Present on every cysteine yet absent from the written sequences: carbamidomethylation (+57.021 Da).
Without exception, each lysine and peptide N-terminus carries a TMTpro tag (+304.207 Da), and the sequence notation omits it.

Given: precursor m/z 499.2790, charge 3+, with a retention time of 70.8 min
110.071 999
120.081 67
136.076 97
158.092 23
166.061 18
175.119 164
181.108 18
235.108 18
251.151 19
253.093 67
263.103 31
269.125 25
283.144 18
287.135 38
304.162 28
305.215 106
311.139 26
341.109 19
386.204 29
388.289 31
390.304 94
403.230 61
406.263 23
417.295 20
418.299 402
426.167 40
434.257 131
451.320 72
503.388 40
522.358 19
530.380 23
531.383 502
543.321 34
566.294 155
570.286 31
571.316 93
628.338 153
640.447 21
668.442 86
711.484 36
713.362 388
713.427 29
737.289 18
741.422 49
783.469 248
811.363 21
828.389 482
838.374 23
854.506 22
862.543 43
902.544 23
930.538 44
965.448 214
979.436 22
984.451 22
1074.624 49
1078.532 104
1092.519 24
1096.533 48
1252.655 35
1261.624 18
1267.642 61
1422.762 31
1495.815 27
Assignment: ILHDFYVER
Match confidence: 0.99
Formula: C64[13C]7H107N15[15N]2O18
Error: -0.3 ppm
Cleavages seen: 8 of 8
Order not shown by the fragments: none
Annotated peaks:
175.119,y1
304.162,y2
403.230,y3
566.294,y4
713.362,y5
828.389,y6
965.448,y7
1078.532,y8
418.299,b1
531.383,b2
668.442,b3
783.469,b4
930.538,b5
158.092,y1-NH3
287.135,y2-NH3
386.204,y3-NH3
811.363,y6-NH3
390.304,a1
503.388,a2
640.447,a3
902.544,a5
1495.815,precursor
235.108,internal DF-CO
251.151,internal LH
253.093,internal HD
263.103,internal DF
283.144,internal FY-CO
311.139,internal FY
426.167,internal DFY
110.071,imm H
120.081,imm F
136.076,imm Y
305.215,cleaved tag

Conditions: The sample was sourced from Rattus norvegicus. Experimental condition: material: hippocampus; time: young adult (8 weeks old at start); tmt mix: ethanol gavage and water gavage rats; fraction: 5. Proteins were subjected to digestion with trypsin. MS/MS acquired on Q Exactive HF.